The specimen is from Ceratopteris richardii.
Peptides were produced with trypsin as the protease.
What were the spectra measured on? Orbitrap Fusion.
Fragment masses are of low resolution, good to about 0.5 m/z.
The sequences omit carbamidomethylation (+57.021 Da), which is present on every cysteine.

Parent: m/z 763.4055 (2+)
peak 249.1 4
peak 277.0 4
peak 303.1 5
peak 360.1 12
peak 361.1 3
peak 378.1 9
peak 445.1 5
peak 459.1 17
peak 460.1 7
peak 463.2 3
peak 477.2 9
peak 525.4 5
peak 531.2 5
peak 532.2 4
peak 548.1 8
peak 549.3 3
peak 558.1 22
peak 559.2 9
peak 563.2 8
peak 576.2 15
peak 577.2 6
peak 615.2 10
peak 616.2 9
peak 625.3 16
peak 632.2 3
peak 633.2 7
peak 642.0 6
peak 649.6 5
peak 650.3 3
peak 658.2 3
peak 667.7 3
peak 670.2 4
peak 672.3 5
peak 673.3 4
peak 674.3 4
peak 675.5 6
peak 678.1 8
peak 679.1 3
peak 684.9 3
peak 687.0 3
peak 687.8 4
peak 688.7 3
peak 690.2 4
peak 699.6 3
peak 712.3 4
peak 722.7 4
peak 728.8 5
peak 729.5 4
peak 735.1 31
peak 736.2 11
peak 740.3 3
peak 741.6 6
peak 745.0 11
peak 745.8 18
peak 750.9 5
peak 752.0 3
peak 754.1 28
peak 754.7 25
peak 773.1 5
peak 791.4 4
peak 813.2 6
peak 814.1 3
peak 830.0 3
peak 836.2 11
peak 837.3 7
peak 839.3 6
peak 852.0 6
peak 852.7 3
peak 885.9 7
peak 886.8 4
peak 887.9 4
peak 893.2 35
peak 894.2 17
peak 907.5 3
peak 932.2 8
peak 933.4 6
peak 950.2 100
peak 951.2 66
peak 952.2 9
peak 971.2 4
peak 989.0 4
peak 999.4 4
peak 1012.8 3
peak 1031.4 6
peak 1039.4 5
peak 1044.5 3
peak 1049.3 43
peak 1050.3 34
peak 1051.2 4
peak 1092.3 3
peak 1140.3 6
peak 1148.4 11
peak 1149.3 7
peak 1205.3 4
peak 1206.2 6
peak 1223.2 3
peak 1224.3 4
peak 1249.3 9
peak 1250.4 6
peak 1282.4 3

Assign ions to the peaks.
277.0 (b2); 303.1 (y3); 360.1 (b3-H2O); 361.1 (b3-H2O isotope); 378.1 (b3); 459.1 (b4-H2O); 477.2 (b4); 548.1 (a5); 558.1 (b5-H2O); 559.2 (b5-H2O isotope); 563.2 (y5); 576.2 (b5); 577.2 (b5 isotope); 615.2 (b6-H2O); 625.3 (y13^2+); 633.2 (b6); 672.3 (b7-H2O); 678.1 (y6); 679.1 (y6 isotope); 690.2 (b7); 735.1 (y7); 736.2 (y7 isotope); 754.1 (precursor-H2O^2+); 773.1 (b8-H2O); 791.4 (b8); 836.2 (y8); 837.3 (y8 isotope); 893.2 (y9); 894.2 (y9 isotope); 932.2 (y10-H2O); 933.4 (y10-H2O isotope); 950.2 (y10); 951.2 (y10 isotope); 1031.4 (y11-H2O); 1049.3 (y11); 1050.3 (y11 isotope); 1092.3 (b11-H2O); 1148.4 (y12); 1149.3 (y12 isotope); 1249.3 (y13); 1250.4 (y13 isotope)

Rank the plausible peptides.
{"YLTVVGGTGDFLGAR": 0.99}